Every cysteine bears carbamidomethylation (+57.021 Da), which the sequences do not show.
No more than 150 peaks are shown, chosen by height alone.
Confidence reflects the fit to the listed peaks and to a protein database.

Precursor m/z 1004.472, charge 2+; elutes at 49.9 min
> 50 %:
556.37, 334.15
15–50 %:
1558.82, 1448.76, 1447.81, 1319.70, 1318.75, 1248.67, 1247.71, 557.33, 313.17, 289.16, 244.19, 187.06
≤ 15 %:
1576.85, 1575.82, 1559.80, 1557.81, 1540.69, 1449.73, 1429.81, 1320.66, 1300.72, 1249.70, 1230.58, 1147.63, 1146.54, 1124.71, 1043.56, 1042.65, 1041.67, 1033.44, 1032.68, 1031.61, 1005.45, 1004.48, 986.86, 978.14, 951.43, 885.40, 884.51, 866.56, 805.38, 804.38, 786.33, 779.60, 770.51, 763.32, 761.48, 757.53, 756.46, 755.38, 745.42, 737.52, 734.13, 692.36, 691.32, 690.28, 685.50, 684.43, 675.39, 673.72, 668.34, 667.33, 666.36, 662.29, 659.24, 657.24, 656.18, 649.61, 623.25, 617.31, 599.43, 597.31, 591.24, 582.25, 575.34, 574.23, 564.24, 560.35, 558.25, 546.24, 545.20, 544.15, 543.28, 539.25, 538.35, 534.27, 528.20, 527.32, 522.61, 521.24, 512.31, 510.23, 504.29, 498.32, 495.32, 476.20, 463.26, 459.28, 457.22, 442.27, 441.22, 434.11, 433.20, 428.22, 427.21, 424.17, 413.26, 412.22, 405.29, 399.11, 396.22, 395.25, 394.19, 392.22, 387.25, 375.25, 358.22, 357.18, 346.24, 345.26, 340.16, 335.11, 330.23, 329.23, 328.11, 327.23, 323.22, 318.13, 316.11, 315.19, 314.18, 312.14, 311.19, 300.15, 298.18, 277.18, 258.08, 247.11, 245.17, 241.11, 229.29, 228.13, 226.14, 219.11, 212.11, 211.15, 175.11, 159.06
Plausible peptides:
* DAFVQEATDFEAQPNTPK - very high, 99%
PTMs: none | Monoisotopic mass: 2006.9222 Da | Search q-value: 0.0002 | Source protein: Prolyl endopeptidase-like (Tb07.26A24.30, Q57XB0) | Protein's organism: Trypanosoma brucei | Neutral mass: 2006.929 Da | Order not shown by the fragments: D1-A2, P17-K18
Peak annotations:
mz,ion
556.37,y5
334.15,b3
557.33,y5 isotope
1318.75,y12
244.19,y2
1319.70,y12 isotope
1247.71,y11
187.06,b2
1248.67,y11 isotope
1558.82,y14-NH3
1447.81,y13
755.38,y7
667.33,y6-NH3
1031.61,y9
433.20,b4
539.25,y5-NH3
1146.54,y10
538.35,y5-H2O
1576.85,y14 isotope
1559.80,y14-NH3 isotope
1032.68,y9 isotope
1575.82,y14
761.48,b7
690.28,b6
345.26,y3
756.46,y7 isotope
684.43,y6
459.28,y4
405.29,a4
1557.81,y14-H2O
884.51,y8
668.34,y6-NH3 isotope
666.36,y6-H2O
226.14,y2-H2O
441.22,y4-H2O
434.11,b4 isotope
1300.72,y12-H2O
543.28,b5-H2O
327.23,y3-H2O
1230.58,y11-NH3
159.06,a2

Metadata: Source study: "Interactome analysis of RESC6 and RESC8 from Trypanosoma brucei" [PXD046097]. Origin (species): Trypanosoma brucei. The proteins had been digested by trypsin. Spectra were acquired by HCD fragmentation; the instrument was Orbitrap Fusion Lumos. Low-resolution MS/MS; allow 0.5 m/z on fragment masses.